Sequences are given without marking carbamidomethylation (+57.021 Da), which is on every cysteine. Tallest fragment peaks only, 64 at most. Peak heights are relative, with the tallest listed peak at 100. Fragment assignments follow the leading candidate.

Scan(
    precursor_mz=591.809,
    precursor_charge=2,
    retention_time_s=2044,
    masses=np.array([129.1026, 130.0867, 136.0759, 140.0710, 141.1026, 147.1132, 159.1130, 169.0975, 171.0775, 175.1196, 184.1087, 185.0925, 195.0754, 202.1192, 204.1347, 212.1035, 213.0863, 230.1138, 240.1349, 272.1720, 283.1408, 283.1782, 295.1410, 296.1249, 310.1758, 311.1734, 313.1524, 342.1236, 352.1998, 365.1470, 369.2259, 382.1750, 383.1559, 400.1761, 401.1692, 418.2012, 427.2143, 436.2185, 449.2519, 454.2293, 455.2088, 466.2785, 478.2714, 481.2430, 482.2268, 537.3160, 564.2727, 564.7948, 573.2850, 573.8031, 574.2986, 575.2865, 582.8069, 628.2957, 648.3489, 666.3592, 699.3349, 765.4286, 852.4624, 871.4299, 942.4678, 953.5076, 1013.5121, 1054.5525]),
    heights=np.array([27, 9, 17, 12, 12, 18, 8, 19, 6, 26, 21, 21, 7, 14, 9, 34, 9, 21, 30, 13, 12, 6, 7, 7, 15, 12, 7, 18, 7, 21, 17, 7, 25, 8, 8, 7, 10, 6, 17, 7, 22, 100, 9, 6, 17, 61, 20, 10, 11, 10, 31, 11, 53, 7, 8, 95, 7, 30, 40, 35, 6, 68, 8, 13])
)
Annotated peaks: 175.1196 [y1], 272.1720 [y2], 369.2259 [y3], 466.2785 [y4], 537.3160 [y5], 666.3592 [y6], 765.4286 [y7], 852.4624 [y8], 953.5076 [y9], 1054.5525 [y10], 230.1138 [b2], 352.1998 [y3-17], 449.2519 [y4-17], 648.3489 [y6-18], 212.1035 [b2-18], 213.0863 [b2-17], 313.1524 [b3-18], 401.1692 [b4-17], 628.2957 [b6-18], 699.3349 [b7-18], 202.1192 [a2], 582.8069 [parent-18^2], 141.1026 [internal AP-28], 169.0975 [internal AP]
Proposed peptide: QTTSVEAPPPR
ID confidence: 0.99
Backbone bonds with an ion: 10 of 10; Taxon: Bombyx mori; Neutral mass: 1181.603 Da

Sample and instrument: Derived from Bombyx mori. Conditions of this sample: material: whole animal; time: pupa, day 3 post-pupation; stage: pupa. The protease used was trypsin. Measured on Orbitrap Exploris 480 (HCD).